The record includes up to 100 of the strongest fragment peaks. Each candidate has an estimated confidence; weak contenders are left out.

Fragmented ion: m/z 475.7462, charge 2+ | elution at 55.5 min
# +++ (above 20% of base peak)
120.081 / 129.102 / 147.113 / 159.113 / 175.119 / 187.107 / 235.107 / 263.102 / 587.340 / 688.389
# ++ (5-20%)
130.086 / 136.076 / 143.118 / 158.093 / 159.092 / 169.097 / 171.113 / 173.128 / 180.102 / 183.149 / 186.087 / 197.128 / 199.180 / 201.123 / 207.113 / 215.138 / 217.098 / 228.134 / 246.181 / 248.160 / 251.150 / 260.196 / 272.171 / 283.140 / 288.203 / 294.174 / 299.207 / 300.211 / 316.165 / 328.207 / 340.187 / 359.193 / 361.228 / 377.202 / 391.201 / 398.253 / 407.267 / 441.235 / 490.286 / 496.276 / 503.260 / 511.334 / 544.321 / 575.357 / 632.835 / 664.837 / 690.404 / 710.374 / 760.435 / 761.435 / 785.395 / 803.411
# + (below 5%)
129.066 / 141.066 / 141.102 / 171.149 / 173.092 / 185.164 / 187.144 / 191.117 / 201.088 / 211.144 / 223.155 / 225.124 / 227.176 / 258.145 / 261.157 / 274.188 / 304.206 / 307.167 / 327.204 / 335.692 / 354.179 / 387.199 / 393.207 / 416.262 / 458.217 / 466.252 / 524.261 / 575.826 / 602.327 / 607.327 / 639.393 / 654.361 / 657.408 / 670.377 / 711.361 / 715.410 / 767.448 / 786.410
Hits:
#1 FDTPLETK, almost certain
PTMs: none | Elemental formula: C43H67N9O15 | Monoisotopic mass: 949.4757 Da | Precursor error: +2.3 ppm | Intensity explained: 37% | Protein's organism: Homo sapiens | Observed mass: 949.478 Da
Annotated peaks: Imm-F at 120.08, y1-H2O at 129.10, y1-NH3 at 130.09, y1 at 147.11, a2 at 235.11, y2 at 248.16, b2 at 263.10, y5 2+ at 294.17, y6-H2O 2+ at 335.69, PLE internal at 340.19, y3-H2O at 359.19, y3 at 377.20, y7-H2O 2+ at 393.21, TPLE internal at 441.24, y4 at 490.29, y5 at 587.34, y6-H2O at 670.38, y6 at 688.39, y7 at 803.41

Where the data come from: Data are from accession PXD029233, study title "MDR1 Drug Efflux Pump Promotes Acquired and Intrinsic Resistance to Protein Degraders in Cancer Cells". The origin of the sample is Homo sapiens. Sample conditions: strain: SUM159; material: cancer cells; resistance: MZ1-resistant; extract: total proteome. Proteins were proteolysed with trypsin. Fragmentation mode: HCD.